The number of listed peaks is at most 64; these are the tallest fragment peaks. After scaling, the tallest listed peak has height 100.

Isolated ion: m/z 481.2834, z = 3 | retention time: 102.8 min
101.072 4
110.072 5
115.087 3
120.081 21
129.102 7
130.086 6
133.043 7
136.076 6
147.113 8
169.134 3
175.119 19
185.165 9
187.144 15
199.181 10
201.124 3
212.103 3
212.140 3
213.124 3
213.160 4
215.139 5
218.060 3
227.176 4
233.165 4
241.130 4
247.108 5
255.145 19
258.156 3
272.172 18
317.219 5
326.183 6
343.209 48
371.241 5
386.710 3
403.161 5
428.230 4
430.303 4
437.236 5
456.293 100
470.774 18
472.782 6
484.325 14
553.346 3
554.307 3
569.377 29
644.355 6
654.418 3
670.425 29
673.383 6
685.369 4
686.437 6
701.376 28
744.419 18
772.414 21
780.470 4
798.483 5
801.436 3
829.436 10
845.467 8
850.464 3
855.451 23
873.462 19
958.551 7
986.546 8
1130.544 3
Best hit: TRLLC(+57.02)GATLIAPR
Probability: 99%
Mods: carbamidomethylation on C5
Precursor error: +3.4 ppm
Share of listed intensity explained: 75%
Protein match: Kallikrein-11 (KLK11, Q9UBX7)
Protein's organism: Homo sapiens
Neutral mass: 1440.828 Da
Identified fragments:
175.12,y(1)
272.17,y(2)
343.21,y(3)
456.29,y(4)
569.38,y(5)
670.43,y(6)
798.48,y(8)
258.16,b(2)
371.24,b(3)
484.33,b(4)
644.36,b(5)
701.38,b(6)
772.41,b(7)
386.71,b(7)++
873.46,b(8)
437.24,b(8)++
986.55,b(9)
255.15,y(2)-NH3
326.18,y(3)-NH3
780.47,y(8)-H2O
241.13,b(2)-NH3
855.45,b(8)-H2O
428.23,b(8)-H2O++
673.38,a(6)
744.42,a(7)
845.47,a(8)
958.55,a(9)
187.14,int(TL-CO)
199.18,int(LL-CO)
215.14,int(TL)
218.06,int(C(+57.02)G)
227.18,int(LL)
133.04,imm C(cam)

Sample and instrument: organism=Homo sapiens. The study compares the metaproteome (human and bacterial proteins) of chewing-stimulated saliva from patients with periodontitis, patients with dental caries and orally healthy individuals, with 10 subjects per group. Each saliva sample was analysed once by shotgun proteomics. Sample conditions: material: stimulated saliva; extract: LysC and trypsin digest; method: nano-LC C18 reversed phase, Q Exactive HF, top12 DDA HCD. Proteins were subjected to digestion with trypsin. The spectra were recorded with HCD fragmentation.